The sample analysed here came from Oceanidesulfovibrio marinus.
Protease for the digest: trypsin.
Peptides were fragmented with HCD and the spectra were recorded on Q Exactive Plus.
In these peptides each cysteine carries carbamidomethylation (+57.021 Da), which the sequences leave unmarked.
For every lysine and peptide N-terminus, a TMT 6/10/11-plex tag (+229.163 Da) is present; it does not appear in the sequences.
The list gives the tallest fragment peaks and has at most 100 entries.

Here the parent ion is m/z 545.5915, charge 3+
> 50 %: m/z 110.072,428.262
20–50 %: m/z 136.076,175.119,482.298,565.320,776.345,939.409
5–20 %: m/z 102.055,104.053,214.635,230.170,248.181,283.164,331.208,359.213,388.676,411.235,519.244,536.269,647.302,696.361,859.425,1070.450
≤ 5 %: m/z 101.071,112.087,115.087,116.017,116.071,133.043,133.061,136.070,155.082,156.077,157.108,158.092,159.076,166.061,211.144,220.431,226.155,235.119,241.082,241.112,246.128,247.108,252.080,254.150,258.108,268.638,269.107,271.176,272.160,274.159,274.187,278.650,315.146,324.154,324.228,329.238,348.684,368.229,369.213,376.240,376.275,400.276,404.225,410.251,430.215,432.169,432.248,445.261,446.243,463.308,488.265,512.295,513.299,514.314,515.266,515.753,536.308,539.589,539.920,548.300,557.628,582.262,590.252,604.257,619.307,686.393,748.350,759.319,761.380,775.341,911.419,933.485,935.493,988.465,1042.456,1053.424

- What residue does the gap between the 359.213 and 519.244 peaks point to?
  The interval measures 160.031 and matches cysteine (C) with carbamidomethylation, residue mass 160.031.

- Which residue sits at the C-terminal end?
  Arginine, R.

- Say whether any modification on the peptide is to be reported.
  No modification to report.

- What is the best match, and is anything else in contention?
  ECQEYMHPGVR
Confidence: near certain, 99%
Other contenders: none

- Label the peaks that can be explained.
  428.262: y4; 110.072: imm(H); 136.076: imm(Y); 776.345: b4; 565.320: y5; 175.119: y1; 939.409: b5; 1070.450: b6; 696.361: y6; 647.302: b3; 283.164: y5^2; 104.053: imm(M); 102.055: imm(E); 411.235: y4-17; 230.170: intact tag; 519.244: b2; 859.425: y7; 331.208: y3; 359.213: b1; 214.635: y4^2; 748.350: a4; 604.257: b7^2; 158.092: y1-17; 269.107: internal MH; 539.920: prec-17^3; 235.119: internal HP; 911.419: a5; 1042.456: a6; 539.589: prec-18^3; 241.112: internal MH-28; 254.150: internal PGV; 430.215: y7^2; 101.071: imm(Q); 988.465: y8; 155.082: internal PG; 112.087: imm(R-17); 410.251: y4-18; 619.307: a3; 1053.424: b6-17; 348.684: y6^2; 133.043: imm(C(cam)); 258.108: internal QE; 759.319: b4-17; 274.187: y2; 432.169: internal YMH; 157.108: y1-18

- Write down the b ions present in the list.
  b1, b2, b3, b4, b5, b6 and b7.

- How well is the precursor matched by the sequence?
  m/z calculated: 545.5921. Resulting error: -1.0 ppm.